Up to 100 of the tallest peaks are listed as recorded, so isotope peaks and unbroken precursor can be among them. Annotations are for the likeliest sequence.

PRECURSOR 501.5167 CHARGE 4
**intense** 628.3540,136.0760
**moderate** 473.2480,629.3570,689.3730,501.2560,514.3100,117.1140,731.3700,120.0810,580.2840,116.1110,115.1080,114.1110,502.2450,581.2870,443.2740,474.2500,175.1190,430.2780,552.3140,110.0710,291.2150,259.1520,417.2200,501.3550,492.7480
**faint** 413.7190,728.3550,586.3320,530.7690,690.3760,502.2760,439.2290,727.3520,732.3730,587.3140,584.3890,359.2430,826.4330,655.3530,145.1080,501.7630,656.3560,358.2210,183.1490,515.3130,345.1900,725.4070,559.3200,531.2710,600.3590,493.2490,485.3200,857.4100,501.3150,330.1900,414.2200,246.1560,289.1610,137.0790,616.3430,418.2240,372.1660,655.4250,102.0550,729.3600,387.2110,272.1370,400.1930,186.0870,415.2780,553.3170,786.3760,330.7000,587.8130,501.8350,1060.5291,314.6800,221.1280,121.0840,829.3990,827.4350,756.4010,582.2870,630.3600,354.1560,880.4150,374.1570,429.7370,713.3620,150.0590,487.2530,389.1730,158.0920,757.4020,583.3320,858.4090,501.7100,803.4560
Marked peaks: y1 +R (175.1190); y3 +TY (439.2290); y4 +I (552.3140); y5 +H (689.3730); y5++ (345.1900); y6 +H (826.4330); y6++ (413.7190); y7++ +F (487.2530); y8 +S (1060.5291); y8++ (530.7690); y9++ +L (587.3140); b1 +[+144.1021]-T (246.1560); b2 +L (359.2430); b3 +A (430.2780); b4 +E (559.3200); b5 +G (616.3430); b6 +D (731.3700); y1-NH3 (158.0920); b6-H2O (713.3620); int SFH-H2O (354.1560); int SFH (372.1660); immonium E (102.0550); immonium H (110.0710); immonium F (120.0810); immonium Y (136.0760); tag ion (145.1080); reporter (114.1110); reporter (115.1080); reporter (116.1110); reporter (117.1140); immonium F M+1 (121.0840); immonium Y M+1 (137.0790); y6++ M+1 (414.2200); y8++ M+1 (531.2710); y4 M+1 (553.3170); y9++ M+1 (587.8130); y5 M+1 (690.3760); b6 M+1 (732.3730); y6 M+1 (827.4350)
Putative peptide: [+144.1021]-TLAEGDVLSFHHITYR
Probability correct: 0.99
PTMs: an iTRAQ 4-plex tag on the N-terminus | Elemental formula: C88[13C]3H139N24[15N]O26 | Theoretical neutral mass: 2002.0394 Da | Cleavages seen: 14 of 15 | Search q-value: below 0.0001 | Organism: Mus musculus

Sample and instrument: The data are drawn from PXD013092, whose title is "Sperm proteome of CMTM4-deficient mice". The sample analysed here came from Mus musculus. Sample details: material: sperm; itraq mix: Cmtm4 knockout and wild type. For digestion, trypsin was used. The instrument was Q Exactive.